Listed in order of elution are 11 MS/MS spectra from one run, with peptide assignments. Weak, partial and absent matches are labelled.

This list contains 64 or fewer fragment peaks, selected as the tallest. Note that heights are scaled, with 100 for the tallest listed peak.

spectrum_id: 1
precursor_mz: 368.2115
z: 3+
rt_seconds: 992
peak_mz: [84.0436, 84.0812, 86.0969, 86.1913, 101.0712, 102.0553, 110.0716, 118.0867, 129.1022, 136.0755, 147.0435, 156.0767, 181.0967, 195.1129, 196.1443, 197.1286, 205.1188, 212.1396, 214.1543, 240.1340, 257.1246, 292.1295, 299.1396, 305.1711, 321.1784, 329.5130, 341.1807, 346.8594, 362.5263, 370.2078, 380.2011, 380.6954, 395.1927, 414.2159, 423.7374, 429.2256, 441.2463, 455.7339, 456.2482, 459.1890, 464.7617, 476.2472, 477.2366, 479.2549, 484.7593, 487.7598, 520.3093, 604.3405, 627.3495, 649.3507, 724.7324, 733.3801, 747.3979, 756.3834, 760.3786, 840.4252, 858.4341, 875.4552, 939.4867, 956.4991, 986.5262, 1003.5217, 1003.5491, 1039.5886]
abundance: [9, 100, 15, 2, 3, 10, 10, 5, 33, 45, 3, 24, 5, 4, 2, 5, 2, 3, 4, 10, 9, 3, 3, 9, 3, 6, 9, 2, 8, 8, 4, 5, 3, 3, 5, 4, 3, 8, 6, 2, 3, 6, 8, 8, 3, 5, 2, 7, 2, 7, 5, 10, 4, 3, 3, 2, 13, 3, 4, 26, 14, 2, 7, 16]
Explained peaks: imm. K-NH3 at 84.0812 | y8-H2O at 956.4991 | imm. L/I at 86.0969 | imm. E at 102.0553 | y6 at 733.3801 | b2-NH3 at 240.1340 | imm. E-H2O at 84.0436 | y8-NH3 2+ at 479.2549 | y5 at 604.3405 | y4 at 476.2472 | y1 at 118.0867 | y8 2+ at 487.7598 | y7 2+ at 423.7374 | b7-NH3 2+ at 441.2463 | imm. Q at 101.0712 | b8-NH3 2+ at 484.7593 | y2 at 205.1188
Putative peptide: KQIEKRDSV
Certainty: very strong, 99%
Modified residues: none
Elemental formula: C46H83N15O16
Theoretical neutral mass: 1101.6142 Da
Explained intensity: 41%
Protein: DnaJ homolog subfamily C member 8 (DNAJC8, O75937)
Protein positions: 28-36
Species: Homo sapiens
Order not fixed by the main ion series: R6-D7

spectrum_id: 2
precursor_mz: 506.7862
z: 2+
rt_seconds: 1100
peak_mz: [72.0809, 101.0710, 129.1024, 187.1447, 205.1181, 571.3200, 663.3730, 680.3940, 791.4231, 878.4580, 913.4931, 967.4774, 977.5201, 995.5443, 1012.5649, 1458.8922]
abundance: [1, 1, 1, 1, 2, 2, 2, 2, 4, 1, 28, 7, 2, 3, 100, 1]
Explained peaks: precursor at 1012.5649 | b7-NH3 at 791.4231 | y2 at 205.1181 | b6-NH3 at 663.3730 | b6 at 680.3940 | b8-NH3 at 878.4580 | imm. Q at 101.0710 | imm. V at 72.0809
Putative peptide: AQRRPAQSV
Certainty: strong, 90%
Modified residues: none
Elemental formula: C41H73N17O13
Theoretical neutral mass: 1011.5574 Da
Explained intensity: 72%
Protein: THO complex subunit 4 (ALYREF, Q86V81)
Protein positions: 187-195
Species: Homo sapiens
Order not fixed by the main ion series: A1-A6, S8-V9

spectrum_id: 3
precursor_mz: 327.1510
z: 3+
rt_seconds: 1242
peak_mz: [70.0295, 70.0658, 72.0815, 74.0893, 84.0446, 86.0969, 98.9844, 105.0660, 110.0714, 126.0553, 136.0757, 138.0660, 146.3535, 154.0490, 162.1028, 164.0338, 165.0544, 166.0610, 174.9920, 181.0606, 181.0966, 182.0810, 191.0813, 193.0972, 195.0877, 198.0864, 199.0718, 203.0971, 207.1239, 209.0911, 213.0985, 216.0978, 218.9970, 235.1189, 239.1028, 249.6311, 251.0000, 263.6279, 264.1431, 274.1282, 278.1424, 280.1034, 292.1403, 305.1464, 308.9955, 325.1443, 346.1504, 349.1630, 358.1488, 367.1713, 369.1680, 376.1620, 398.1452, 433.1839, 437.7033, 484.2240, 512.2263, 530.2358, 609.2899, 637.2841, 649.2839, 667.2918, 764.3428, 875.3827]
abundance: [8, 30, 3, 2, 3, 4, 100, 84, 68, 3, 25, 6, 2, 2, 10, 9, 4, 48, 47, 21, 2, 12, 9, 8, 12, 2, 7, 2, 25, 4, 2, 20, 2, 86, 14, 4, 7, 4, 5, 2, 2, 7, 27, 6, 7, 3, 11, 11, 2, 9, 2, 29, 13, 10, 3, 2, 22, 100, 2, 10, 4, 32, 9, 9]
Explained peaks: y5 at 530.2358 | imm. H at 110.0714 | y6 at 667.2918 | imm. P at 70.0658 | y3 at 376.1620 | internal HPG at 292.1403 | imm. Y at 136.0757 | b2 at 216.0978 | y2 at 239.1028 | y1 at 182.0810 | internal PGHG at 349.1630 | y4 at 433.1839 | y8-NH3 at 875.3827 | y7 at 764.3428 | b2-NH3 at 199.0718 | imm. Q-NH3 at 84.0446 | b2-H2O at 198.0864 | y3-H2O at 358.1488
Putative peptide: SQPHPGHGY
Certainty: very strong, 99%
Modified residues: none
Elemental formula: C43H58N14O13
Theoretical neutral mass: 978.4308 Da
Explained intensity: 40%
Protein: ETS translocation variant 4 (ETV4, P43268)
Protein positions: 169-177
Species: Homo sapiens
Order not fixed by the main ion series: S1-Q2

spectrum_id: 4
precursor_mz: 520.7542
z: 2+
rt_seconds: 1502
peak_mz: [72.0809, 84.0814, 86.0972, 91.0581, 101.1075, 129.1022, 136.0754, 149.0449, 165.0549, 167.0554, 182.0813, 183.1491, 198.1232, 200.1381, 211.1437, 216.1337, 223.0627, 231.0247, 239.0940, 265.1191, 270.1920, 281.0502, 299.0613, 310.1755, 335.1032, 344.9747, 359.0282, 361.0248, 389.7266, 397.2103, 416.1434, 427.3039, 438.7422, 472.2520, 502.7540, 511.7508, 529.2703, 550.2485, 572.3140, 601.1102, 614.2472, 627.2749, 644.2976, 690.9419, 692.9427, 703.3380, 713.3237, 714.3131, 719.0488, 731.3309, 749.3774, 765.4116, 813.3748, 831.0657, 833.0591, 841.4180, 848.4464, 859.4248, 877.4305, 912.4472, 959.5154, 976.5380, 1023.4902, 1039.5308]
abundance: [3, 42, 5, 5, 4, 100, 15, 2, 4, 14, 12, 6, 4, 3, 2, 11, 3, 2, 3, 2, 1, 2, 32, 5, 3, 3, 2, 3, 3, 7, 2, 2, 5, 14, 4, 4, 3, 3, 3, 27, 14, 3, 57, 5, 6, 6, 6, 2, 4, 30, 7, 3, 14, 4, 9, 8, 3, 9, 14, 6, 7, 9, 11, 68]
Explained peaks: b6 at 644.2976 | imm. K-NH3 at 84.0814 | b7 at 731.3309 | imm. Y at 136.0754 | b4 at 472.2520 | y1 at 182.0813 | b8 at 859.4248 | b8-H2O at 841.4180 | y3 at 397.2103 | b7-H2O at 713.3237 | a7 at 703.3380 | y2 at 310.1755 | imm. L/I at 86.0972 | precursor-H2O 2+ at 511.7508 | imm. K at 101.1075 | b6-NH3 at 627.2749 | b5 at 529.2703 | b7-NH3 at 714.3131 | b2 at 270.1920
Putative peptide: RLSDGDSKY
Certainty: very strong, 99%
Modified residues: none
Elemental formula: C43H69N13O17
Theoretical neutral mass: 1039.4934 Da
Explained intensity: 34%
Protein: Nuclear receptor coactivator 1 (NCOA1, Q15788)
Protein positions: 618-626
Species: Homo sapiens
Order not fixed by the main ion series: R1-L2, S3-D4
Another precursor seems to contribute: KVAKPTSM(ox)Y/2 at m/z 520.78, with b4 at 427.3039 | y5 at 614.2472 | y7 at 813.3748 | y8 at 912.4472

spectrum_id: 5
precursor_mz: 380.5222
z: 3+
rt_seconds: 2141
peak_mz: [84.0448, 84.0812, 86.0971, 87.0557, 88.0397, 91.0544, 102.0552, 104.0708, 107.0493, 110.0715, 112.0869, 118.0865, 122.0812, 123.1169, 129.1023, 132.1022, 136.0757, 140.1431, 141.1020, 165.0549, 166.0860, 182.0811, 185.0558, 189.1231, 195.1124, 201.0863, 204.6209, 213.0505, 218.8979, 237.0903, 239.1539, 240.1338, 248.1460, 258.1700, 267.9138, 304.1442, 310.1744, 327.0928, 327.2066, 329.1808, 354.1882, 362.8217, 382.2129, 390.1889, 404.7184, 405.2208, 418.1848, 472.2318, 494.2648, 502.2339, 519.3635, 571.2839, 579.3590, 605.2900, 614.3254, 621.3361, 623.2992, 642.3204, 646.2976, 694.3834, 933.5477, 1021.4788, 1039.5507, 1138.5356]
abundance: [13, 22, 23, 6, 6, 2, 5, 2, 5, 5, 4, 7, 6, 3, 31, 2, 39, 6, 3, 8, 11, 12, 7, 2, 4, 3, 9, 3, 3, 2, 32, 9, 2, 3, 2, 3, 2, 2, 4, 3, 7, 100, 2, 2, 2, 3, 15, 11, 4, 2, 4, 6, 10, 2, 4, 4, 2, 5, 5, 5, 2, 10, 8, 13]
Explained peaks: imm. K-NH3 at 84.0812 | b3 at 418.1848 | imm. E-H2O at 84.0448 | y1 at 166.0860 | b3-CH4SO at 354.1882 | imm. N at 87.0557 | imm. E at 102.0552 | b5 at 646.2976 | y4 at 494.2648 | imm. R-NH3 at 112.0869 | b2 at 304.1442 | b3-NH3 2+ at 201.0863 | y5-H2O at 605.2900 | a3 at 390.1889 | y5 at 623.2992
Putative peptide: RM(ox)NVEKAEF
Certainty: strong, 90%
Modified residues: oxidation on M2
Elemental formula: C48H78N14O16S
Theoretical neutral mass: 1138.5441 Da
Explained intensity: 19%
Protein: Breast cancer type 1 susceptibility protein (BRCA1, P38398)
Protein positions: 296-304
Species: Homo sapiens
Order not fixed by the main ion series: R1-M2, K6-E8

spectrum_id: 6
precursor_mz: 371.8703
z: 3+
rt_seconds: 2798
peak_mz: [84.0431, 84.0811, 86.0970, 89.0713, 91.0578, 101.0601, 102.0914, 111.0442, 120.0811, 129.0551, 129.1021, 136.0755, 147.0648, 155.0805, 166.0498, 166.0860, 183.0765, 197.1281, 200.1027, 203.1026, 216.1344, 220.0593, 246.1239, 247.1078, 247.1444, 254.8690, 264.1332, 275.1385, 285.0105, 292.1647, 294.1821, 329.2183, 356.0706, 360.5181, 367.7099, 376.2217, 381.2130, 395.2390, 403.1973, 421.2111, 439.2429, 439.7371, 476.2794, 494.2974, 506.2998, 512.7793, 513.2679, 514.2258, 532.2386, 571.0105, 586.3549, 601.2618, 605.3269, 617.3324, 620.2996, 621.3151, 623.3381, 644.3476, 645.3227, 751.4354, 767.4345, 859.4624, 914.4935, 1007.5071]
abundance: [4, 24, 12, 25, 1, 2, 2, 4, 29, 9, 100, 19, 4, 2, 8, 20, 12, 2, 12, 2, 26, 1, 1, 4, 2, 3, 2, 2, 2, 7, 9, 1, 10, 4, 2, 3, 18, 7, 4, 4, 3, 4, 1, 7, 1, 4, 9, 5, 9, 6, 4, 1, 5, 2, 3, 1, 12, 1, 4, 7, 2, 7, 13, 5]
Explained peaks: imm. F at 120.0811 | imm. K-NH3 at 84.0811 | y1 at 166.0860 | imm. Y at 136.0755 | y3 at 381.2130 | y7 at 914.4935 | y5 at 623.3381 | imm. L/I at 86.0970 | b2-NH3 at 183.0765 | b2 at 200.1027 | y8-NH3 2+ at 513.2679 | y2 at 294.1821 | y6 at 751.4354 | y4 at 494.2974 | y5-H2O at 605.3269 | imm. E-H2O at 84.0431 | internal YKE-H2O at 403.1973 | internal YKE at 421.2111 | y8-H2O 2+ at 512.7793 | b5 at 620.2996 | y6 2+ at 376.2217 | y6-NH3 2+ at 367.7099 | internal ISK at 329.2183
Putative peptide: AQYKEISKF
Certainty: very strong, 99%
Modified residues: none
Elemental formula: C52H80N12O15
Theoretical neutral mass: 1112.5866 Da
Explained intensity: 44%
Protein: Probable helicase with zinc finger domain (HELZ, P42694)
Protein positions: 470-478
Species: Homo sapiens
Order not fixed by the main ion series: A1-Q2

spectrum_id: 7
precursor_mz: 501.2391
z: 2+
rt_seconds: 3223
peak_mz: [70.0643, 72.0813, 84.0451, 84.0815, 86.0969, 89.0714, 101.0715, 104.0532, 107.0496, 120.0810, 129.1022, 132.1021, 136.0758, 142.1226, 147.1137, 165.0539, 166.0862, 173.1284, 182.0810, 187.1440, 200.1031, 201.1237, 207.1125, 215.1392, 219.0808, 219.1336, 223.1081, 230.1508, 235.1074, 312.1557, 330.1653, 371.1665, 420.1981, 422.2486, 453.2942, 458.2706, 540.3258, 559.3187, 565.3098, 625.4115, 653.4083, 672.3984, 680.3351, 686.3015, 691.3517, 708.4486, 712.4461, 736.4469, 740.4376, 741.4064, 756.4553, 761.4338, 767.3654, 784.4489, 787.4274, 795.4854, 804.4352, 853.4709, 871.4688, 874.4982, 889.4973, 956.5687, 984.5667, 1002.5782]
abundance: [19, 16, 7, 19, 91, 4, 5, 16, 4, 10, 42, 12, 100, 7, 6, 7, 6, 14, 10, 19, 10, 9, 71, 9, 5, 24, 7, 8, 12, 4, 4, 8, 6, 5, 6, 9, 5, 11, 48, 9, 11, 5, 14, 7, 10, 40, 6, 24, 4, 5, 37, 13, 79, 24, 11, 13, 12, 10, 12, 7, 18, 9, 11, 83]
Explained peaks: imm. Y at 136.0758 | y7 at 767.3654 | a2 at 207.1125 | y5 at 565.3098 | imm. V at 72.0813 | y6 at 680.3351 | b2 at 235.1074 | imm. F at 120.0810 | y2 at 223.1081 | y1 at 166.0862
Putative peptide: AYSDSRVGF
Certainty: very strong, 99%
Modified residues: none
Elemental formula: C44H64N12O15
Theoretical neutral mass: 1000.4614 Da
Explained intensity: 32%
Protein: Glutathione-specific gamma-glutamylcyclotransferase 1 (CHAC1, Q9BUX1)
Protein positions: 48-56
Species: Homo sapiens
Order not fixed by the main ion series: A1-Y2, S5-V7
Another precursor seems to contribute: RPAKSLMSI/2 at m/z 501.79, with y1 at 132.1021 | y2 at 219.1336 | b4 at 453.2942 | b5 at 540.3258 | b6 at 653.4083 | b7 at 784.4489

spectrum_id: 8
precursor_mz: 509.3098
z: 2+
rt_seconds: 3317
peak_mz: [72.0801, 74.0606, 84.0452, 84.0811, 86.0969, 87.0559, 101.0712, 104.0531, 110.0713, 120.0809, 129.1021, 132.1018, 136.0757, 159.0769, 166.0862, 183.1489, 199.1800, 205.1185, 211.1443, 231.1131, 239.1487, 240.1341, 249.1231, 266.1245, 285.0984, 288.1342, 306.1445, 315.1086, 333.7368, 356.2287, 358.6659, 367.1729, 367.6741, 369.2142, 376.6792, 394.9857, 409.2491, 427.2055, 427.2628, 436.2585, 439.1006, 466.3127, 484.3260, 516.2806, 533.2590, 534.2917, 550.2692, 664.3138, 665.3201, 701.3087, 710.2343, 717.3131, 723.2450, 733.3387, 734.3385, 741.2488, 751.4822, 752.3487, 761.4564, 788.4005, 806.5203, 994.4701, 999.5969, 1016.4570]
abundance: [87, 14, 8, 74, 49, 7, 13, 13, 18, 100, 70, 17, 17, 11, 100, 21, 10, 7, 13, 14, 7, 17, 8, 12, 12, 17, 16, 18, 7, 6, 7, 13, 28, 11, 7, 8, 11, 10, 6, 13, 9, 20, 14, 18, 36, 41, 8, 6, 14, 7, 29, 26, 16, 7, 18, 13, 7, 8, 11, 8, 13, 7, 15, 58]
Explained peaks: imm. F at 120.0809 | y1 at 166.0862 | imm. V at 72.0801 | imm. K-NH3 at 84.0811 | imm. L/I at 86.0969 | y5 at 534.2917 | b4-H2O at 466.3127 | y5-H2O at 516.2806 | b2-NH3 at 240.1341 | y3-H2O at 306.1445 | imm. T at 74.0606 | b4 at 484.3260 | y8-H2O 2+ at 436.2585 | imm. Q at 101.0712 | internal PLGT at 369.2142 | y7 at 761.4564 | imm. Q-NH3 at 84.0452 | y2-H2O at 249.1231 | b7 at 751.4822 | b2-H2O at 239.1487 | internal QKV at 356.2287
Putative peptide: KQKVPLGTF
Certainty: very strong, 99%
Modified residues: none
Elemental formula: C48H80N12O12
Theoretical neutral mass: 1016.6019 Da
Explained intensity: 49%
Protein: ATPase MORC2 (MORC2, Q9Y6X9)
Protein positions: 542-550
Species: Homo sapiens
Order not fixed by the main ion series: K1-Q2, K3-V4, P5-G7

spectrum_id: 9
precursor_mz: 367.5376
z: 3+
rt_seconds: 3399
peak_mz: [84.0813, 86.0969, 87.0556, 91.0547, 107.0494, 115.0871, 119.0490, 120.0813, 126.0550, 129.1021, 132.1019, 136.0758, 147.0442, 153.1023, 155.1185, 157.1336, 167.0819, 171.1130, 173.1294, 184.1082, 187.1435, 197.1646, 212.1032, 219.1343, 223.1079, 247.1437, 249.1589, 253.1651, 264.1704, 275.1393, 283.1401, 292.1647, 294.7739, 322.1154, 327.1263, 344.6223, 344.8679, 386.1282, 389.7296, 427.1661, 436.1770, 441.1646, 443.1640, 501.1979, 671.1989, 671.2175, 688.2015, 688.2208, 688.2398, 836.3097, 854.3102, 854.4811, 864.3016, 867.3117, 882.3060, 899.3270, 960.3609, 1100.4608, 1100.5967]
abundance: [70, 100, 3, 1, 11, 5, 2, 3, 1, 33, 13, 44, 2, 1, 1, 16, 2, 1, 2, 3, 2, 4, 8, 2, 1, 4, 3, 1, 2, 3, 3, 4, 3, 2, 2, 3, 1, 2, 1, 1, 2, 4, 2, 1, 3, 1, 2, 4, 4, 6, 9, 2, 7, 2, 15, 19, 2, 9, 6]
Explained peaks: imm. L/I at 86.0969 | imm. K-NH3 at 84.0813 | imm. Y at 136.0758 | y1 at 132.1019 | precursor at 1100.5967 | b2 at 292.1647 | b2-NH3 at 275.1393 | y2 at 219.1343 | a2 at 264.1704
Putative peptide: KYADKIYSI
Certainty: moderate, 80%

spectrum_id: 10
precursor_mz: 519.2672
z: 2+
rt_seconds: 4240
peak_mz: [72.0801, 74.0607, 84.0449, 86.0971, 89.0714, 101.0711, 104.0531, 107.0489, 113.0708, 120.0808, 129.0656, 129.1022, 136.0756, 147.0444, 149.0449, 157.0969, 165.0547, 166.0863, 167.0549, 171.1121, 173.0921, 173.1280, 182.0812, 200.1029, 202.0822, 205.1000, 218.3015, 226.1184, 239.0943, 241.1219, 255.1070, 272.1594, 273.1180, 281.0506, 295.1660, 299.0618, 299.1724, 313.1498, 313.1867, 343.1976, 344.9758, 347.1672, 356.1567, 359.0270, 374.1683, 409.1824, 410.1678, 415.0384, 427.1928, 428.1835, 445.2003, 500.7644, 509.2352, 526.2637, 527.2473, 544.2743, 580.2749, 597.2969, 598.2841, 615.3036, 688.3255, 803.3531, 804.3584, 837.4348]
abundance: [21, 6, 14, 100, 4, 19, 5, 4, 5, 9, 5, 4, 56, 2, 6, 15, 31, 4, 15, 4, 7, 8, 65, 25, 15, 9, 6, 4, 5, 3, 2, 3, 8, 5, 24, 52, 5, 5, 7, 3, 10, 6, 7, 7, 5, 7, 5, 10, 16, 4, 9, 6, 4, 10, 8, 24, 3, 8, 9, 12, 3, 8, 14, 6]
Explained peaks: imm. L/I at 86.0971 | y1 at 182.0812 | imm. Y at 136.0756 | internal AQ at 200.1029 | b6 at 544.2743 | y2 at 295.1660 | imm. V at 72.0801 | imm. Q at 101.0711 | b5-H2O at 427.1928 | b2 at 202.0822 | imm. Q-NH3 at 84.0449 | b7 at 615.3036 | b6-H2O at 526.2637 | b7-NH3 at 598.2841 | b5 at 445.2003 | b6-NH3 at 527.2473 | b3 at 273.1180 | b7-H2O at 597.2969 | internal AT at 173.0921 | b4-H2O at 356.1567 | internal AQL at 313.1867 | imm. T at 74.0607 | b4 at 374.1683 | internal VAQ at 299.1724 | b5-NH3 at 428.1835 | internal AV at 171.1121 | internal ATAV at 343.1976 | internal TAV at 272.1594 | b3-H2O at 255.1070
Putative peptide: NSATAVAQLY
Certainty: very strong, 99%
Modified residues: none
Elemental formula: C45H72N12O16
Theoretical neutral mass: 1036.5189 Da
Explained intensity: 63%
Protein: HUWE1-associated protein modifying stress responses 1 (HAPSTR1, Q14CZ0)
Protein positions: 65-74
Species: Homo sapiens
Order not fixed by the main ion series: N1-S2

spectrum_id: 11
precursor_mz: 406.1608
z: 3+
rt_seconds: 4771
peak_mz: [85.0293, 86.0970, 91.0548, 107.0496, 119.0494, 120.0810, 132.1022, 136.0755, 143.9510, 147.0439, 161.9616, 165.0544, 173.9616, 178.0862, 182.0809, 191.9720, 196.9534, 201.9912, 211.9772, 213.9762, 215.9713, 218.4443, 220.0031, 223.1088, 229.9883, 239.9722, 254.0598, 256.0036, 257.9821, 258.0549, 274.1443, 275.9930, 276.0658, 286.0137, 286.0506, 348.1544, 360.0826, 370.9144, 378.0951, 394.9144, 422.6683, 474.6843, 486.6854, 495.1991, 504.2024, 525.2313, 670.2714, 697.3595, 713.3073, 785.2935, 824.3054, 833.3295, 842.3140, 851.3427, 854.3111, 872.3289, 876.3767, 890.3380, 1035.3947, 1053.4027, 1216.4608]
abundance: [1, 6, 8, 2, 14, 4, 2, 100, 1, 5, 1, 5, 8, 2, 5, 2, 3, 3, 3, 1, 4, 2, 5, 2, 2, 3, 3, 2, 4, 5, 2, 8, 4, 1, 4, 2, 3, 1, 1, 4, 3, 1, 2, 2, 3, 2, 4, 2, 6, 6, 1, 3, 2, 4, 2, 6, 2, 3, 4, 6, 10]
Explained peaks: imm. Y at 136.0755 | precursor at 1216.4608 | y7-H2O at 872.3289 | y8 at 1053.4027 | imm. L/I at 86.0970 | y1 at 182.0809 | b8 at 1035.3947 | b6 at 833.3295 | y7 at 890.3380
Putative peptide: YYYDLDDSY
Certainty: strong, 95%
Modified residues: none
Elemental formula: C57H69N9O21
Theoretical neutral mass: 1215.4608 Da
Explained intensity: 46%
Protein: Genetic suppressor element 1 (GSE1, Q14687)
Protein positions: 755-763
Species: Homo sapiens
Order not fixed by the main ion series: Y3-D6, D7-S8

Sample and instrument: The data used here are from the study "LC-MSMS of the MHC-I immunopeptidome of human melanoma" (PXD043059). Source species: Homo sapiens. Experimental condition: extract: MHC class I immunoprecipitated peptides. Undigested sample; no protease applied. Mass spectrometer used: orbitrap.